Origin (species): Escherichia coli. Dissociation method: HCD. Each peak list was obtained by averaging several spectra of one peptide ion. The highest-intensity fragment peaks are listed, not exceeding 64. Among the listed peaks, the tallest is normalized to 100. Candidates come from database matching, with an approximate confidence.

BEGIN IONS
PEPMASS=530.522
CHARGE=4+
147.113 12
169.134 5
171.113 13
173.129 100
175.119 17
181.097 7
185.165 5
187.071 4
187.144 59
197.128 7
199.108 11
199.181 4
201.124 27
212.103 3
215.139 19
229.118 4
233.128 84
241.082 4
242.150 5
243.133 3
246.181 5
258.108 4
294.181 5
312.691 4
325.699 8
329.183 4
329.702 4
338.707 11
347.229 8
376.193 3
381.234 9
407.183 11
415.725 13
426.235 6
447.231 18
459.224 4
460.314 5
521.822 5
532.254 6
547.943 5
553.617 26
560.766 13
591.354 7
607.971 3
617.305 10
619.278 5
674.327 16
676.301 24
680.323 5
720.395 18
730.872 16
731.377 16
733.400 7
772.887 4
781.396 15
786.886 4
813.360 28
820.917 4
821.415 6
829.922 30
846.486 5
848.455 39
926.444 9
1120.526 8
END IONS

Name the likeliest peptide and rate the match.
TVPYPTLNLGHIHGGDASNR
Assignment confidence: near certain

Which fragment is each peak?
173.129  a2
187.144  TL-CO internal
829.922  y16++
813.360  y8
201.124  b2
553.617  y16+++
676.301  y7
215.139  TL internal
447.231  y4
175.119  y1
731.377  y14++ isotope
674.327  y13++
730.872  y14++
781.396  y15++
560.766  y11++
171.113  LG internal
407.183  y8++
199.108  PT internal
617.305  y12++
926.444  y9
1120.526  y11
197.128  VP internal
181.097  PT-H2O internal
426.235  PTLN internal
532.254  y10++
821.415  y16-NH3++
619.278  y6
169.134  VP-CO internal
459.224  PYPT internal
329.183  TLN internal
187.071  DA internal
820.917  y16-H2O++
772.887  y15-NH3++
376.193  y3
607.971  y17+++

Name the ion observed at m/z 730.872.
That's y14++ at m/z 730.872, in other words the last 14 residues (LNLGHIHGGDASNR), charge 2+.